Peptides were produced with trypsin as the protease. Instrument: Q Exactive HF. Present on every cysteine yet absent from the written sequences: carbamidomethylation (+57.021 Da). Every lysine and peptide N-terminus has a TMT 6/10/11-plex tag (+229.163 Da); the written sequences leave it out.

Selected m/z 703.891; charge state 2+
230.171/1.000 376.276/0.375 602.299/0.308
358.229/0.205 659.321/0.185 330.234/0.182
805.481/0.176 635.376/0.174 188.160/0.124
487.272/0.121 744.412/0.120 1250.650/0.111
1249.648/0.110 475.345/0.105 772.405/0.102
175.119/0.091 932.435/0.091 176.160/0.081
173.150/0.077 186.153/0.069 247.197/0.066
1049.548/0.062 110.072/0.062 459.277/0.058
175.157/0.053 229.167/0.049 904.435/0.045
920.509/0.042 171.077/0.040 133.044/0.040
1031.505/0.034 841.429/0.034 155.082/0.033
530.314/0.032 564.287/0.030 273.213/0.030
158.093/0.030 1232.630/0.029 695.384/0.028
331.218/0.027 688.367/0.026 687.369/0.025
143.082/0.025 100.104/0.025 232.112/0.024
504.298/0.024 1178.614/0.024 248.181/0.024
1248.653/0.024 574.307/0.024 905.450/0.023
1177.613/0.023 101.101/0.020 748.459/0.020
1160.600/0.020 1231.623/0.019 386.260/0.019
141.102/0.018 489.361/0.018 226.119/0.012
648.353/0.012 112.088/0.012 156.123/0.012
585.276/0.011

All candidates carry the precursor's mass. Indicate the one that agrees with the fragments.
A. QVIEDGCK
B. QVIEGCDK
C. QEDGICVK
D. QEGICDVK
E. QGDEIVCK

QEDGICVK, labeled C. Matched b and y fragment ions: 4 for A, 4 for B, 14 for C, 8 for D and 8 for E.

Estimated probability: 99%
Labelled peaks: 376.28 [y1+ +K], 475.35 [y2+ +V], 635.38 [y3+ +C], 748.46 [y4+ +I], 805.48 [y5+ +G], 920.51 [y6+ +D], 1049.55 [y7+ +E], 358.23 [b1+ +Q], 487.27 [b2+ +E], 602.30 [b3+ +D], 659.32 [b4+ +G], 772.41 [b5+ +I], 932.44 [b6+ +C], 1031.51 [b7+ +V], 585.28 [b3-NH3+], 330.23 [a1+], 459.28 [a2+], 574.31 [a3+], 744.41 [a5+], 904.44 [a6+], 695.38 [p-NH3++], 133.04 [immonium C(cam)], 230.17 [whole tag]